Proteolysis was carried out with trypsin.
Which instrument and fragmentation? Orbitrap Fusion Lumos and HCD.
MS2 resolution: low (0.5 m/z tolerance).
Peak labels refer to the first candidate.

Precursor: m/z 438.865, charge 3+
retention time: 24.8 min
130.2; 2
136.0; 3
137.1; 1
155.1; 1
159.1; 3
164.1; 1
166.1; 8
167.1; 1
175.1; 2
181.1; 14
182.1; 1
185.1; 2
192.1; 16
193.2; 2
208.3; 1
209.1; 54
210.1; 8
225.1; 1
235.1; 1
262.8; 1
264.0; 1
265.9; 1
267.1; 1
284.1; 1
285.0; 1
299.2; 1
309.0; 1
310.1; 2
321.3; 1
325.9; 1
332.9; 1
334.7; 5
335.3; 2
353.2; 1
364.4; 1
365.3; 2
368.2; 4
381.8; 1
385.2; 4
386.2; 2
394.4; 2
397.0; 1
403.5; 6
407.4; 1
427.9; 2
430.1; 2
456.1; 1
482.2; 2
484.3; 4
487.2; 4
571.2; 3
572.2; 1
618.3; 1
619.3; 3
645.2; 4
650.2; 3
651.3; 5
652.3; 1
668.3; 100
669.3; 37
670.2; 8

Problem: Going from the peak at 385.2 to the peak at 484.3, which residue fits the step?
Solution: The gap is 99.1, which matches valine (V), residue mass 99.1.

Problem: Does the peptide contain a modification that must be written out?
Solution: Yes, report carbamidomethylation on C1, carbamidomethylation on C9 and a heavy SILAC label on K11.

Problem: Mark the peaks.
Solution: 487.2 y4; 645.2 y6 +GT; 385.2 b3 +C[Carbamidomethyl]SH; 484.3 b4 +V; 209.1 y2-NH3; 368.2 y3-H2O; 159.1 imm(W)

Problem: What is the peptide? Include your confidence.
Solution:
  C[Carbamidomethyl]SHVWGTTC[Carbamidomethyl]AK[Label:13C(6)15N(2)], probability 99%

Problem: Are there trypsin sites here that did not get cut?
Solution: No missed cleavages.

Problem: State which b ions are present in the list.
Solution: b3 and b4.